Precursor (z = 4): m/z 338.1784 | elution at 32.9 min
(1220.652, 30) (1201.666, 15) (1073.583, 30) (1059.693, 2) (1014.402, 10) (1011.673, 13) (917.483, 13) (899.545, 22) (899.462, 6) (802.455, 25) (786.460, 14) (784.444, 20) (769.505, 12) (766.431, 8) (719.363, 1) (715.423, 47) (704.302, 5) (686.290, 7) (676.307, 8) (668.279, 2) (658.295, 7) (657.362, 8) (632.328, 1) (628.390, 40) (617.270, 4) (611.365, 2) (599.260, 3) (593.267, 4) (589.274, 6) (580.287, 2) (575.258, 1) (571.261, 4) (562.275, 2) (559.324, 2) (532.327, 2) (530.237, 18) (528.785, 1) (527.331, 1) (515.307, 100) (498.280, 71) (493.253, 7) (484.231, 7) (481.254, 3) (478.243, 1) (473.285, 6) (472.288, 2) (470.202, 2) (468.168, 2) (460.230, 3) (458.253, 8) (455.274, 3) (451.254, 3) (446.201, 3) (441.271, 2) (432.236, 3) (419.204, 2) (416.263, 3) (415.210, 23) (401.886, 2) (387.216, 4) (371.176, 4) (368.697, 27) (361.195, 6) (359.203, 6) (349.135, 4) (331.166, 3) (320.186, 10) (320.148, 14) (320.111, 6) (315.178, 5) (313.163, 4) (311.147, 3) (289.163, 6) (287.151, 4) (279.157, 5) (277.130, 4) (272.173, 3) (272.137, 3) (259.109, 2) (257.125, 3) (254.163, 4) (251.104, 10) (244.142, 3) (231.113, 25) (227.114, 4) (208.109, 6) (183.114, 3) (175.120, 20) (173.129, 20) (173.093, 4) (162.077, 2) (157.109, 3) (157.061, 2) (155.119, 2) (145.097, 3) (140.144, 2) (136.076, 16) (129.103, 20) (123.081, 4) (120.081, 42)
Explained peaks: F immonium (120.081) | y(1)-H2O (157.109) | y(1) (175.120) | b(3)-H2O++ (208.109) | y(2)-H2O (244.142) | PR internal (254.163) | b(2)-H2O (259.109) | RD internal (272.137) | b(3)-H2O (415.210) | FRD internal (419.204) | RDSS internal (446.201) | y(4)-NH3 (498.280) | y(4) (515.307) | y(9)-NH3++ (528.785) | b(4)-H2O (530.237) | y(5)-NH3 (611.365) | b(5)-H2O (617.270) | y(5) (628.390) | b(6)-H2O (704.302) | y(6) (715.423) | y(7)-H2O (784.444) | y(7) (802.455) | y(8) (917.483) | y(9) (1073.583) | y(10) (1220.652)
Peptide: EFRDSSLPRSR
ID confidence: very strong
Precursor mass error: -0.2 ppm | Explained intensity: 53% | Cleavages seen: 8 of 10 | Precursor neutral mass: 1348.684 Da

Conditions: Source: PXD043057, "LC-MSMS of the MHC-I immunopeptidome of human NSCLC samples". Species: Homo sapiens. Recorded for this sample: material: lung tumor tissue; clinical group: non-small cell lung carcinoma; extract: MHC class I immunoprecipitation (W6/32), eluted peptides. The analysis was done without digesting the sample with a protease. These spectra were measured on orbitrap.